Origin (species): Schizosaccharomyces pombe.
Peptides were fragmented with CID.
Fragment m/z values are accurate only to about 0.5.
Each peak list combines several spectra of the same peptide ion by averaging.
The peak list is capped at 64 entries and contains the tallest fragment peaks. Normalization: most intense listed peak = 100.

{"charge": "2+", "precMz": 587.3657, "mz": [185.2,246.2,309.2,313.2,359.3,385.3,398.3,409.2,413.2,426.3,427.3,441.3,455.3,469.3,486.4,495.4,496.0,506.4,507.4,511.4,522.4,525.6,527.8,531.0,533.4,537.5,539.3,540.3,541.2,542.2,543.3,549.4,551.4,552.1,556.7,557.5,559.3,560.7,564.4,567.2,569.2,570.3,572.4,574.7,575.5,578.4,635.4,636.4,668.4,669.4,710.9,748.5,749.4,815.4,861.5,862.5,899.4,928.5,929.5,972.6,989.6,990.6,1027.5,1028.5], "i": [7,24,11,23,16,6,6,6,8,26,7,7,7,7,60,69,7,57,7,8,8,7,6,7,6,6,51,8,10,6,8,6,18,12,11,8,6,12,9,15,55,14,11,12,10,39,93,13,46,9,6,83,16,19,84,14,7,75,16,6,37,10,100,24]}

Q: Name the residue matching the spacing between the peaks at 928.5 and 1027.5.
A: Measured gap 99.0 versus residue mass 99.1: a match to valine (V).

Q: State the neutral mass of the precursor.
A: Taking the proton mass 1.00728 off the m/z and then multiplying by 2 gives 1172.717 Da.

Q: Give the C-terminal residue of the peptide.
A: K, that is, lysine.

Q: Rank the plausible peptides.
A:
- ALQLLEFLVK: 99%

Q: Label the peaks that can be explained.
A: {"185.2": "b2", "246.2": "y2", "309.2": "y5-H2O(2+)", "313.2": "b3", "359.3": "y3", "398.3": "a4", "409.2": "b4-NH3", "426.3": "b4", "427.3": "b4 M+1", "495.4": "y8(2+)", "506.4": "y4", "507.4": "y4 M+1", "511.4": "a5", "522.4": "b5-NH3", "539.3": "b5", "540.3": "b5 M+1", "552.1": "y9(2+)", "578.4": "prec-H2O(2+)", "635.4": "y5", "636.4": "y5 M+1", "668.4": "b6", "669.4": "b6 M+1", "748.5": "y6", "749.4": "y6 M+1", "815.4": "b7", "861.5": "y7", "862.5": "y7 M+1", "928.5": "b8", "929.5": "b8 M+1", "972.6": "y8-NH3", "989.6": "y8", "990.6": "y8 M+1", "1027.5": "b9", "1028.5": "b9 M+1"}

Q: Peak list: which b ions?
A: b2, b3, b4, b5, b6, b7, b8 and b9.

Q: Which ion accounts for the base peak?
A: The identity of the m/z 1027.5 peak is b9: the first 9 residues (ALQLLEFLV), charge 1+.

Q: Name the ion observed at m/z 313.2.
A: Identity of m/z 313.2: b3 - the first 3 residues (ALQ), charge 1+.

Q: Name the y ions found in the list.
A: y2, y3, y4, y5, y6, y7, y8 and y9.